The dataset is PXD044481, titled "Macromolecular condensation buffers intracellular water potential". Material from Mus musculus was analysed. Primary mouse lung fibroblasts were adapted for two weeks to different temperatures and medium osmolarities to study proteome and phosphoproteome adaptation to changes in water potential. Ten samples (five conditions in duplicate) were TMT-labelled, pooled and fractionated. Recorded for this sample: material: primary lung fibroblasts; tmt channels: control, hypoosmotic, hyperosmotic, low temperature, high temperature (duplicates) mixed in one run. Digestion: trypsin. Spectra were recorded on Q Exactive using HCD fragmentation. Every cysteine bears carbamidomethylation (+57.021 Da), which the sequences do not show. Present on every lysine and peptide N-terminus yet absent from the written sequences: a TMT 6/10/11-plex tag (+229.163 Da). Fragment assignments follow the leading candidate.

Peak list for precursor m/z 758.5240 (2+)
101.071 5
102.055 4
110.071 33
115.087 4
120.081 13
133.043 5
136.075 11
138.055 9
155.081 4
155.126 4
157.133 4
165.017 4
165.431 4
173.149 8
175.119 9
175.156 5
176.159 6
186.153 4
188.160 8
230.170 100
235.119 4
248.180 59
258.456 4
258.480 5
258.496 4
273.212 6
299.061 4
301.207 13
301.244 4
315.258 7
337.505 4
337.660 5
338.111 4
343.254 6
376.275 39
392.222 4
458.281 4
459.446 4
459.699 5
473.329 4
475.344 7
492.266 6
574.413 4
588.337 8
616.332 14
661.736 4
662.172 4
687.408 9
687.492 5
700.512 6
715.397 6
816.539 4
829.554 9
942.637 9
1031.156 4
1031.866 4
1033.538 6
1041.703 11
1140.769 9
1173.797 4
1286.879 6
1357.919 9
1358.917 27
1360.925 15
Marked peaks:
- y1 +K, 376.28
- y2 +V, 475.34
- y3 +V, 574.41
- y4 +L, 687.49
- y5 +E, 816.54
- y6 +K, 1173.80
- b1 +I, 343.25
- b2 +K, 700.51
- b3 +E, 829.55
- b4 +L, 942.64
- b5 +V, 1041.70
- b6 +V, 1140.77
- a1, 315.26
- imm E, 102.06
- whole tag, 230.17
Leading candidate: IKELVVK (secure)
PTMs: only the fixed ones | Molecular formula: C63[13C]12H133N12[15N]3O16 | Error: -2.2 ppm | Bond coverage: 6 of 6 | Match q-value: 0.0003 | Species: Mus musculus | Precursor neutral mass: 1515.033 Da | Order not fixed by the main ion series: none